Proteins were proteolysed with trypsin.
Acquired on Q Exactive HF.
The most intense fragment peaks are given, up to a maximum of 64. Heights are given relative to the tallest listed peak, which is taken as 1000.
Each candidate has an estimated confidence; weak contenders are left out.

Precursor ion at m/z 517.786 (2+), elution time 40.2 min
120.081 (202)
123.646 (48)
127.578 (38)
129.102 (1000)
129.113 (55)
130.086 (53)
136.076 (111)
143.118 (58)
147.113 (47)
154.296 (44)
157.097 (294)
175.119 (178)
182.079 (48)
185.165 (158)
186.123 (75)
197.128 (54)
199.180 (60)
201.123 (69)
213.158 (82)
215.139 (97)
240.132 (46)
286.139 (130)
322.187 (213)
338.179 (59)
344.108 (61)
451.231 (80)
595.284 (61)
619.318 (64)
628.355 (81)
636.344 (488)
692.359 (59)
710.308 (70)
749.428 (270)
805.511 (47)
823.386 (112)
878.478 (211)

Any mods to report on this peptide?
Negative.

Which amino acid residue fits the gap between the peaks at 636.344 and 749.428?
The distance between the peaks is 113.084, which fits the residue mass of leucine or isoleucine (L/I), 113.084.

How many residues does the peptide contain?
It contains 9 residues.

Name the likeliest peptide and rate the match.
GVELGKEFR, probability 99%

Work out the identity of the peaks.
129.102 [a2] | 636.344 [y5] | 157.097 [b2] | 749.428 [y6] | 322.187 [y2] | 878.478 [y7] | 120.081 [Imm-F] | 175.119 [y1] | 286.139 [b3] | 451.231 [y3] | 186.123 [int. GK] | 619.318 [y5-NH3] | 129.113 [Imm-R]

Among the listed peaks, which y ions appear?
y1, y2, y3, y5, y6 and y7.

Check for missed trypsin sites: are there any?
Count: 1. Location: after K6.

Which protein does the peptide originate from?
Probable beta-glucosidase F (bglF, Q4WMU3, Aspergillus fumigatus), residues 141 to 149.

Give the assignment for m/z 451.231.
At m/z 451.231: y3, corresponding to the last 3 residues (EFR), charge 1+.